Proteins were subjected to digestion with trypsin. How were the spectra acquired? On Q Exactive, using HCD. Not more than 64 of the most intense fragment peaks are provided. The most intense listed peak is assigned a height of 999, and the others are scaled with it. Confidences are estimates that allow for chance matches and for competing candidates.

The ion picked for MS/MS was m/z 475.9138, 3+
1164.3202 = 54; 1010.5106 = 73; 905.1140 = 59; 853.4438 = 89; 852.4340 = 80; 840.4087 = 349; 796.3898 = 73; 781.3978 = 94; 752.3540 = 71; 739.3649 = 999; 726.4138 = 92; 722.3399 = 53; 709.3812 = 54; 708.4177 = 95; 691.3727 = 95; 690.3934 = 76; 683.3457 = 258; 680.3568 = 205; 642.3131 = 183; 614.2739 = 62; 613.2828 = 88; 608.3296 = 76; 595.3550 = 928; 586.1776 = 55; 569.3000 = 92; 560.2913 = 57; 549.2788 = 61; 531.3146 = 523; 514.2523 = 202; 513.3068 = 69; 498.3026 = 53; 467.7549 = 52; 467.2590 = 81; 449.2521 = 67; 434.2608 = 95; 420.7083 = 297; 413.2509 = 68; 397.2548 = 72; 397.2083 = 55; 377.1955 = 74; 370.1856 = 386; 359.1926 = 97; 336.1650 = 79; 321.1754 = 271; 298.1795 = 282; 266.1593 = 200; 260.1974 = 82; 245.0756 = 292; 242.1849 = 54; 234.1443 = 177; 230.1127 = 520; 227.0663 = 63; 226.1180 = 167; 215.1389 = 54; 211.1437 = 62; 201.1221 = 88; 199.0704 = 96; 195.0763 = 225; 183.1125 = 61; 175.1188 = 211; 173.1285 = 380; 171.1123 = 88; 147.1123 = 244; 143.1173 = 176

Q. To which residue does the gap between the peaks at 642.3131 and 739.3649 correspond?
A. For a gap of 97.0518, the match is proline (P), with residue mass 97.0528.

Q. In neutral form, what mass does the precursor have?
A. 1424.720 Da, the result of (m/z minus 1.00728) times 3.

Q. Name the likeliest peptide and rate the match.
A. TQVSGITPQHMAR, 0.99

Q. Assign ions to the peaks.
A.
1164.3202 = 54 n/a; 1010.5106 = 73 y9; 905.1140 = 59 n/a; 853.4438 = 89 n/a; 852.4340 = 80 n/a; 840.4087 = 349 y7; 796.3898 = 73 n/a; 781.3978 = 94 n/a; 752.3540 = 71 n/a; 739.3649 = 999 y6; 726.4138 = 92 n/a; 722.3399 = 53 y6-NH3; 709.3812 = 54 n/a; 708.4177 = 95 n/a; 691.3727 = 95 n/a; 690.3934 = 76 n/a; 683.3457 = 258 n/a; 680.3568 = 205 n/a; 642.3131 = 183 y5; 614.2739 = 62 n/a; 613.2828 = 88 n/a; 608.3296 = 76 n/a; 595.3550 = 928 n/a; 586.1776 = 55 n/a; 569.3000 = 92 b6-NH3; 560.2913 = 57 n/a; 549.2788 = 61 y10++; 531.3146 = 523 n/a; 514.2523 = 202 y4; 513.3068 = 69 n/a; 498.3026 = 53 n/a; 467.7549 = 52 n/a; 467.2590 = 81 n/a; 449.2521 = 67 n/a; 434.2608 = 95 n/a; 420.7083 = 297 y7++; 413.2509 = 68 n/a; 397.2548 = 72 n/a; 397.2083 = 55 n/a; 377.1955 = 74 y3; 370.1856 = 386 y6++; 359.1926 = 97 int. SGIT; 336.1650 = 79 n/a; 321.1754 = 271 n/a; 298.1795 = 282 n/a; 266.1593 = 200 n/a; 260.1974 = 82 n/a; 245.0756 = 292 n/a; 242.1849 = 54 n/a; 234.1443 = 177 n/a; 230.1127 = 520 b2; 227.0663 = 63 n/a; 226.1180 = 167 n/a; 215.1389 = 54 n/a; 211.1437 = 62 n/a; 201.1221 = 88 n/a; 199.0704 = 96 n/a; 195.0763 = 225 n/a; 183.1125 = 61 n/a; 175.1188 = 211 y1; 173.1285 = 380 n/a; 171.1123 = 88 n/a; 147.1123 = 244 n/a; 143.1173 = 176 n/a

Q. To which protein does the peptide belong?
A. Interferon stimulated exonuclease gene 20 (Isg20, A0A0G2KA38), residues 64 to 76.

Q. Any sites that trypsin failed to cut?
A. Missed cleavages: none.